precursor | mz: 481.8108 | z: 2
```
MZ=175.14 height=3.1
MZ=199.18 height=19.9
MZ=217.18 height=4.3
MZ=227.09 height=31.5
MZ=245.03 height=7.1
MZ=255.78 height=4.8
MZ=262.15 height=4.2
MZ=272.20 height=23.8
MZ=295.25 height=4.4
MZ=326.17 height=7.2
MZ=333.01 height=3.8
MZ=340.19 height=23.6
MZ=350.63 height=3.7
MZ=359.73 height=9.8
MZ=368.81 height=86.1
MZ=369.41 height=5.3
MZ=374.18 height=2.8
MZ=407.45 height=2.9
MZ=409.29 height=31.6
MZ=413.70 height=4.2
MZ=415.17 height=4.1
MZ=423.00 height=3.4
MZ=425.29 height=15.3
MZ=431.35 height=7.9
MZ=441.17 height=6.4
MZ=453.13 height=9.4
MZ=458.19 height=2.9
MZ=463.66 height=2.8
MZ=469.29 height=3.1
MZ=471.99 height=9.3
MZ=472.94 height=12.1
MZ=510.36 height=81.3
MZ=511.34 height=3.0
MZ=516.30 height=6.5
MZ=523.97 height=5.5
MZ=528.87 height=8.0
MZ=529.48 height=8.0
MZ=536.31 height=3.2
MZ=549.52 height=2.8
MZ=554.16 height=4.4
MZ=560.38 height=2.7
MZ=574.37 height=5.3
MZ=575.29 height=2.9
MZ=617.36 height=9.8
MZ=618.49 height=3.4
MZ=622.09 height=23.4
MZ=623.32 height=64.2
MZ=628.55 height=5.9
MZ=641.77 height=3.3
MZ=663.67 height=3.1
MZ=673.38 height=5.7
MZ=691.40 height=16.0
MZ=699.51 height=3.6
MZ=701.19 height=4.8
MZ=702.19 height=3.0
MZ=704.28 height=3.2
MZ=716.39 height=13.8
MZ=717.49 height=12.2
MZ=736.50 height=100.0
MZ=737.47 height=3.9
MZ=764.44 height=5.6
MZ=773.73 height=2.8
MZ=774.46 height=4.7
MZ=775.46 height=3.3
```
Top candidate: LILITHPR (0.99)
Modified residues: none; Formula: C45H79N13O10; Calculated monoisotopic mass: 961.6073 Da; Intensity explained: 69%; Measured neutral mass: 961.607 Da
Fragment ions:
```
MZ=175.14 height=3.1 annotation=y1
MZ=199.18 height=19.9 annotation=a2
MZ=217.18 height=4.3 annotation=unknown
MZ=227.09 height=31.5 annotation=b2
MZ=245.03 height=7.1 annotation=unknown
MZ=255.78 height=4.8 annotation=unknown
MZ=262.15 height=4.2 annotation=unknown
MZ=272.20 height=23.8 annotation=y2
MZ=295.25 height=4.4 annotation=unknown
MZ=326.17 height=7.2 annotation=unknown
MZ=333.01 height=3.8 annotation=unknown
MZ=340.19 height=23.6 annotation=b3
MZ=350.63 height=3.7 annotation=unknown
MZ=359.73 height=9.8 annotation=y6-H2O++
MZ=368.81 height=86.1 annotation=y6++
MZ=369.41 height=5.3 annotation=unknown
MZ=374.18 height=2.8 annotation=unknown
MZ=407.45 height=2.9 annotation=unknown
MZ=409.29 height=31.6 annotation=y3
MZ=413.70 height=4.2 annotation=unknown
MZ=415.17 height=4.1 annotation=unknown
MZ=423.00 height=3.4 annotation=unknown
MZ=425.29 height=15.3 annotation=y7++ or a4
MZ=431.35 height=7.9 annotation=unknown
MZ=441.17 height=6.4 annotation=unknown
MZ=453.13 height=9.4 annotation=b4
MZ=458.19 height=2.9 annotation=unknown
MZ=463.66 height=2.8 annotation=unknown
MZ=469.29 height=3.1 annotation=unknown
MZ=471.99 height=9.3 annotation=unknown
MZ=472.94 height=12.1 annotation=precursor-H2O++
MZ=510.36 height=81.3 annotation=y4
MZ=511.34 height=3.0 annotation=y4 iso1
MZ=516.30 height=6.5 annotation=unknown
MZ=523.97 height=5.5 annotation=unknown
MZ=528.87 height=8.0 annotation=unknown
MZ=529.48 height=8.0 annotation=unknown
MZ=536.31 height=3.2 annotation=b5-H2O
MZ=549.52 height=2.8 annotation=unknown
MZ=554.16 height=4.4 annotation=unknown
MZ=560.38 height=2.7 annotation=unknown
MZ=574.37 height=5.3 annotation=unknown
MZ=575.29 height=2.9 annotation=unknown
MZ=617.36 height=9.8 annotation=unknown
MZ=618.49 height=3.4 annotation=unknown
MZ=622.09 height=23.4 annotation=unknown
MZ=623.32 height=64.2 annotation=y5
MZ=628.55 height=5.9 annotation=unknown
MZ=641.77 height=3.3 annotation=unknown
MZ=663.67 height=3.1 annotation=unknown
MZ=673.38 height=5.7 annotation=b6-H2O
MZ=691.40 height=16.0 annotation=b6
MZ=699.51 height=3.6 annotation=unknown
MZ=701.19 height=4.8 annotation=unknown
MZ=702.19 height=3.0 annotation=unknown
MZ=704.28 height=3.2 annotation=unknown
MZ=716.39 height=13.8 annotation=unknown
MZ=717.49 height=12.2 annotation=unknown
MZ=736.50 height=100.0 annotation=y6
MZ=737.47 height=3.9 annotation=y6 iso1
MZ=764.44 height=5.6 annotation=unknown
MZ=773.73 height=2.8 annotation=unknown
MZ=774.46 height=4.7 annotation=unknown
MZ=775.46 height=3.3 annotation=unknown
```

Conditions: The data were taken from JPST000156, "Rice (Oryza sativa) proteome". Organism of origin: Oryza sativa. Shotgun proteogenomics of undifferentiated cultured rice cells to build a proteome database that maps peptides to the rice genome and finds novel gene features. Tryptic digests were analysed unfractionated or after strong cation exchange or isoelectric focusing fractionation. The sample: material: undifferentiated cultured cells; extract: tryptic digest. Peptides were produced with trypsin as the protease. Measured on LTQ Orbitrap. Fragment m/z values are accurate only to about 0.5.